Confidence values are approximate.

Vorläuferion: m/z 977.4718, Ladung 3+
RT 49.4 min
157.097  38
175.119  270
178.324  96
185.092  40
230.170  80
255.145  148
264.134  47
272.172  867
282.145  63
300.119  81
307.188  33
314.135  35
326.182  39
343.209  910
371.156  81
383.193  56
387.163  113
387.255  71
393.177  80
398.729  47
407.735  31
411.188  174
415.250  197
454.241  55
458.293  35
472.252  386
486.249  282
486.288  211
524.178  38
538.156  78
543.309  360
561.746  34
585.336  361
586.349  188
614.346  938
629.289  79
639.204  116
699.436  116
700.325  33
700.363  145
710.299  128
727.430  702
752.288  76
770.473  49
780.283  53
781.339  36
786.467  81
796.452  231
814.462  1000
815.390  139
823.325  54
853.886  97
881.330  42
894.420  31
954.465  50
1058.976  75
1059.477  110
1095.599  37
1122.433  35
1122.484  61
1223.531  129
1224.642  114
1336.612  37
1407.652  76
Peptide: [TMT6plex]-NAAGAISPPSEPSDAITC[Trioxidation]RDDLEAPR
ID confidence: fairly high
Modified residues: a TMT 6/10/11-plex tag on the N-terminus and trioxidation on C18 | Theoretical neutral mass: 2929.3926 Da | Precursor error: +0.3 ppm | Cleavages seen: 20 of 25 | Protein: Titin (Ttn, A2ASS6) | Location: 23224-23249 | Taxon: Mus musculus | Observed mass: 2929.394 Da | Stretches of unproven order: N1-A2, P8-S10, P12-D14
Marked peaks: internal-SP-CO (157.097), y1 (175.119), internal-SP (185.092), whole tag (230.170), y2-NH3 (255.145), internal-SPP-H2O (264.134), y2 (272.172), internal-SPP (282.145), internal-PSD (300.119), internal-PSE (314.135), y3-NH3 (326.182), y3 (343.209), internal-PSDA (371.156), internal-RDD (387.163), a2 (387.255), internal-PPSE (411.188), b2 (415.250), y4-H2O (454.241), a3 (458.293), y4 (472.252), y8++ (486.249), b3 (486.288), internal-TC[Trioxidation]RD (524.178), internal-C[Trioxidation]RDD (538.156), b4 (543.309), y9++ (561.746), y5 (585.336), a5 (586.349), b5 (614.346), a6 (699.436), y6 (700.363), b6 (727.430), a7 (786.467), b7-H2O (796.452), b7 (814.462), y7 (815.390), y15++ (853.886), y8-NH3 (954.465), y19++ (1058.976), y19++ M+1 (1059.477), b10 (1095.599), y9 (1122.484), y10 (1223.531), b11 (1224.642), y11 (1336.612), y12 (1407.652)

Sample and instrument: Organism: Mus musculus. The enzyme used for digestion was trypsin. MS/MS acquired on Orbitrap Fusion Lumos.